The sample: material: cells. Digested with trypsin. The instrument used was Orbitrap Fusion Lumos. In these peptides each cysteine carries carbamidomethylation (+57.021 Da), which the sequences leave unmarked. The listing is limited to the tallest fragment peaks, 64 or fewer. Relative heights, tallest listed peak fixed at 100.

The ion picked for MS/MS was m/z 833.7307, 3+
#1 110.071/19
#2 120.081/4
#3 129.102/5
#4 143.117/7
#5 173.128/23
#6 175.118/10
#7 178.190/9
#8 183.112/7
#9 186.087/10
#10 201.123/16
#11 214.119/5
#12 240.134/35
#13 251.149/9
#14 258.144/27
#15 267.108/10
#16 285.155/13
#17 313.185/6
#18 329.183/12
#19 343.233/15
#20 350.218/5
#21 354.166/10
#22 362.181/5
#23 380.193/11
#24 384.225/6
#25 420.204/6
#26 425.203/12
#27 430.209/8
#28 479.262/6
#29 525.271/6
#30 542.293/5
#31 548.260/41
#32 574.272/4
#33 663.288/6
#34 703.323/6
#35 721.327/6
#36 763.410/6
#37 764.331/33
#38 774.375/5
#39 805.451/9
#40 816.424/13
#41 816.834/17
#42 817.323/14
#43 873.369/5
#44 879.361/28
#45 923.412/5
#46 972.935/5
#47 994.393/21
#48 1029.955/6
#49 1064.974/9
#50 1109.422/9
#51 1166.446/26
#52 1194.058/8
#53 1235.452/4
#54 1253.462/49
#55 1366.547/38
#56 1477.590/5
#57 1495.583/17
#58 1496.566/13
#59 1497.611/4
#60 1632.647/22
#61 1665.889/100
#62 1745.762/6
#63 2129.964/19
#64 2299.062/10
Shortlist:
#1 LSGLANVVLHELSGDDDTDQNMR	0.99
Modified residues: none
Molecular formula: C102H167N31O40S
Monoisotopic mass: 2498.1707 Da
Intensity explained: 66%
Bond coverage: 17 of 22
Observed mass: 2498.170 Da
Peak identities:
175.12  y1 +R
420.20  y3 +NM
548.26  y4 +Q
663.29  y5 +D
764.33  y6 +T
879.36  y7 +D
994.39  y8 +D
1109.42  y9 +D
1166.45  y10 +G
1253.46  y11 +S
1366.55  y12 +L
1495.58  y13 +E
1632.65  y14 +H
816.83  y14++
1745.76  y15 +L
873.37  y15++
1064.97  y19++
2299.06  y21 +GL
201.12  b2 +LS
258.14  b3 +G
1235.45  y11-H2O
1477.59  y13-H2O
183.11  b2-H2O
240.13  b3-H2O
173.13  a2
186.09  int(AN)
214.12  int(NV)
251.15  int(LH)
267.11  int(HE)
285.16  int(ANV)
313.19  int(NVV)
329.18  int(SGLA)
350.22  int(VLH)
362.18  int(LHE-H2O)
380.19  int(LHE)
384.23  int(ANVV)
479.26  int(VLHE)
110.07  imm(H)